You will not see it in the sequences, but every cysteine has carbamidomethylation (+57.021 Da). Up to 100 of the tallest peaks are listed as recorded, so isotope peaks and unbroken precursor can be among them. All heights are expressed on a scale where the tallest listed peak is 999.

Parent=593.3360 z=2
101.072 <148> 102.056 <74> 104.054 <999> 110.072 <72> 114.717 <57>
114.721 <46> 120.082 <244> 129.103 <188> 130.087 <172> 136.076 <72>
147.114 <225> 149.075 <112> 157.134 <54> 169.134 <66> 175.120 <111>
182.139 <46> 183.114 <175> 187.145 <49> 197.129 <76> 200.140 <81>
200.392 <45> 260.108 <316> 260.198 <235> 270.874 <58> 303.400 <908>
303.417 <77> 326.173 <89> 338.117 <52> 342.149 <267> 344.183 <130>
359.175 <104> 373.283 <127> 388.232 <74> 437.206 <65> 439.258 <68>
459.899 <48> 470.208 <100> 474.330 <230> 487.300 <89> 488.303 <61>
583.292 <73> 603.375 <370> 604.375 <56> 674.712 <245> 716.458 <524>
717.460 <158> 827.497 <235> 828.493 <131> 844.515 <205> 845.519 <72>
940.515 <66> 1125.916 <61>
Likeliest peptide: [Gln->pyro-Glu]-QVMQLETLLK
Match confidence: 99%
Modifications: cyclisation to pyroglutamate on the N-terminus
Theoretical neutral mass: 1184.6475 Da
Error: +8.4 ppm
Share of listed intensity explained: 63%
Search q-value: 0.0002
Taxon: Drosophila melanogaster
Stretches of unproven order: Q1-M3
Fragment assignments: 104.054 = immonium M; 716.458 = y6; 603.375 = y5; 260.108 = int(MQ); 342.149 = b3; 260.198 = y2; 827.497 = y7-NH3; 474.330 = y4; 147.114 = y1; 844.515 = y7; 129.103 = y1-H2O; 183.114 = a2; 130.087 = y1-NH3; 717.460 = y6 isotope; 101.072 = immonium Q; 344.183 = int(LET); 373.283 = y3; 359.175 = int(VMQ); 470.208 = b4; 326.173 = int(LET-H2O); 102.056 = immonium E; 583.292 = b5; 845.519 = y7 isotope; 604.375 = y5 isotope

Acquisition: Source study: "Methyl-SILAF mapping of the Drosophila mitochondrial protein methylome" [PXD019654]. The sample material stems from Drosophila melanogaster. Digestion: trypsin. Fragmentation method: HCD.